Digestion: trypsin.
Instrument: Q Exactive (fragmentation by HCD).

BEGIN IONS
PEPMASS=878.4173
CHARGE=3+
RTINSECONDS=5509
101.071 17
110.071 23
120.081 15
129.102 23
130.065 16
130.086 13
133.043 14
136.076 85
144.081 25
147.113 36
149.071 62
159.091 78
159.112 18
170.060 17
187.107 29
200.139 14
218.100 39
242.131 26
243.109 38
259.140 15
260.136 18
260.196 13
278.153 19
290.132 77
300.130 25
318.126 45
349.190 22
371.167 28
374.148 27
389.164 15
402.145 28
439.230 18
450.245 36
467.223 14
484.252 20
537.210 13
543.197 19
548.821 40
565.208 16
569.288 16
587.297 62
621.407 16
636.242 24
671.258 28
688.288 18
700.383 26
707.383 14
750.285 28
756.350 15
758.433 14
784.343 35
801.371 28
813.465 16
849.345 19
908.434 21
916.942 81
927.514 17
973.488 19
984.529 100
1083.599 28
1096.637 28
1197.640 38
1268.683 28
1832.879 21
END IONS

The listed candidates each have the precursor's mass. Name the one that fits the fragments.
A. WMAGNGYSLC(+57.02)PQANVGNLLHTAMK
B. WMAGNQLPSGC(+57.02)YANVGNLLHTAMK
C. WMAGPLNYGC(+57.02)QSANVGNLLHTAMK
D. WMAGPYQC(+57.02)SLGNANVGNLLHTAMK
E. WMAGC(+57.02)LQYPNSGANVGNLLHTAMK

(B)
Totals of matched b and y ions: 14 for A, 18 for B, 14 for C, 14 for D and 14 for E.

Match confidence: confident
Explained peaks:
101.07,imm Q
110.07,imm H
129.10,y1-H2O
130.09,y1-NH3
133.04,imm C(cam)
136.08,imm Y
147.11,y1
159.09,imm W
243.11,internal NQ
278.15,y2
290.13,a2
300.13,internal GNQ
318.13,b2
349.19,y3
371.17,internal AGNQ
374.15,internal MAGN
389.16,b3
402.15,internal PSGC(+57.02)
484.25,y9-NH3^2+
543.20,b5-NH3
565.21,internal PSGC(+57.02)Y
569.29,y5-H2O
587.30,y5
636.24,internal PSGC(+57.02)YA
671.26,b6-NH3
688.29,b6
700.38,y6
784.34,b7-NH3
801.37,b7
813.47,y7
908.43,y17-NH3^2+
916.94,y17^2+
927.51,y8
973.49,y18^2+
984.53,y9
1083.60,y10
1197.64,y11
1268.68,y12
1832.88,y17